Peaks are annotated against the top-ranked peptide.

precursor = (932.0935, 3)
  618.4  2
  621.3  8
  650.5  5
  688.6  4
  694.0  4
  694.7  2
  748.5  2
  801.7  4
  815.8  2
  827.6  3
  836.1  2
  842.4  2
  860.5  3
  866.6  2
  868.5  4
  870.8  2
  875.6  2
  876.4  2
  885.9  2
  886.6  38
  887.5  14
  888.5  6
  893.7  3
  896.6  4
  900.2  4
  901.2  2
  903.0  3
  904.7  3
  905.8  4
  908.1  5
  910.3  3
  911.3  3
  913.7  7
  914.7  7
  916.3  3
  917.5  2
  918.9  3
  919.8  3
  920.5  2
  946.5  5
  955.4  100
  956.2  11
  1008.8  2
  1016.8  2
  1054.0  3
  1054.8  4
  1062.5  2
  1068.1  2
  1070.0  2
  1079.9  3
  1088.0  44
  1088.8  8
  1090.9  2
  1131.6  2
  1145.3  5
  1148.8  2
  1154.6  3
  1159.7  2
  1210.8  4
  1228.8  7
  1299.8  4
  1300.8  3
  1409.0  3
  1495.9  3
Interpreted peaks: y6 at 688.6; y7 at 801.7; y9 at 1016.8; y12 at 1299.8; y12(2+) at 650.5; y13(2+) at 694.0; y18(2+) at 955.4; y21(2+) at 1088.0; b6 at 621.3; b9 at 886.6; b15 at 1495.9; b24(2+) at 1210.8; b9-H2O at 868.5; b9 isotope at 887.5; y12 isotope at 1300.8
Peptide: SSSDEDPPAPPQEASPADSQIEALEAR
Est. probability: 90%
Theoretical neutral mass: 2793.2577 Da
Explained intensity: 59%
Measured neutral mass: 2793.259 Da
Stretches of unproven order: S1-D6, P7-A9, P10-A14, P16-D18, S19-Q20, E22-L24, E25-R27

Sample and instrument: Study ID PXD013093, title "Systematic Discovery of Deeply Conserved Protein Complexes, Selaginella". The sample is from Selaginella moellendorffii. The sample: run type: fraction series; material: green tissue; extract: native protein extract, size exclusion chromatography; fraction: SEC fraction 05. Proteolysis: trypsin. MS instrument: Orbitrap Fusion Lumos. MS2 resolution: low (0.5 m/z tolerance).